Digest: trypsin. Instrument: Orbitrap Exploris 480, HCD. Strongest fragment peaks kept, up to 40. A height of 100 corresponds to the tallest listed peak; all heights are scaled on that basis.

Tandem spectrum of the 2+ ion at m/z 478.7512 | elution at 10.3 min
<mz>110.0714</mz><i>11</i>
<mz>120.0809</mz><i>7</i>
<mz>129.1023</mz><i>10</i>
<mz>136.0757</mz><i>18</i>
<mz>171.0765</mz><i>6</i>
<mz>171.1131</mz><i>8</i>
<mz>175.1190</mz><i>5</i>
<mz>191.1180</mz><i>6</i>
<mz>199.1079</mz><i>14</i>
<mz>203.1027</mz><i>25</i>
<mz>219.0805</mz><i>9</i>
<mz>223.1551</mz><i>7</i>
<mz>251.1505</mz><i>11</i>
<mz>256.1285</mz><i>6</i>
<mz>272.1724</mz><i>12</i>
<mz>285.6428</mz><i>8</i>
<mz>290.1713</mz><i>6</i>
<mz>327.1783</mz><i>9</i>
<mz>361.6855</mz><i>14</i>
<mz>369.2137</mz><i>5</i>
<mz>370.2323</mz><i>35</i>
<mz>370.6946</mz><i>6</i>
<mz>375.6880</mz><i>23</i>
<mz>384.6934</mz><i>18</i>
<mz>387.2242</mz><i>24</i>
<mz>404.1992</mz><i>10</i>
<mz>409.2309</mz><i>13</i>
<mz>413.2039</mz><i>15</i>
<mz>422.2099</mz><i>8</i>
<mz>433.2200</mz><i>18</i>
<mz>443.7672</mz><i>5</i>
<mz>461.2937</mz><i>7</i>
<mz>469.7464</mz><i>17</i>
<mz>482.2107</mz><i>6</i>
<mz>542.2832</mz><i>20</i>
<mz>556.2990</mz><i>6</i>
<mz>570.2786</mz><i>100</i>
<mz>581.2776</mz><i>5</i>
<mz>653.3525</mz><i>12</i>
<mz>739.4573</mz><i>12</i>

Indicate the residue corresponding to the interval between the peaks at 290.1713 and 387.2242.
Peak-to-peak difference 97.0529; matches proline (P), residue mass 97.0528.

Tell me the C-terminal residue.
L/I, that is, leucine or isoleucine.

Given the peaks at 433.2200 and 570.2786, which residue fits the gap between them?
Difference 137.0586, in line with histidine (H) (residue mass 137.0589).

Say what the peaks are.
{"290.1713": "y3", "387.2242": "y4", "433.2200": "b3", "570.2786": "b4", "285.6428": "b4++", "384.6934": "b6++", "413.2039": "b7++", "171.1131": "y2-H2O", "369.2137": "y4-H2O", "375.6880": "b6-H2O++", "404.1992": "b7-H2O++", "542.2832": "a4", "469.7464": "parent-H2O++", "199.1079": "int. PT", "256.1285": "int. PTG", "110.0714": "H immonium", "120.0809": "F immonium"}

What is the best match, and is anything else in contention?
RFEHPTGI
Certainty: very strong, 98%

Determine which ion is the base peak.
The signal at m/z 570.2786 corresponds to b4, namely the first 4 residues (RFEH), charge 1+.

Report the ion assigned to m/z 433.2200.
m/z 433.2200 is labelled b3, which refers to the first 3 residues (RFE), charge 1+.

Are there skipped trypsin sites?
Cleavage did not occur after R1; the total is 1.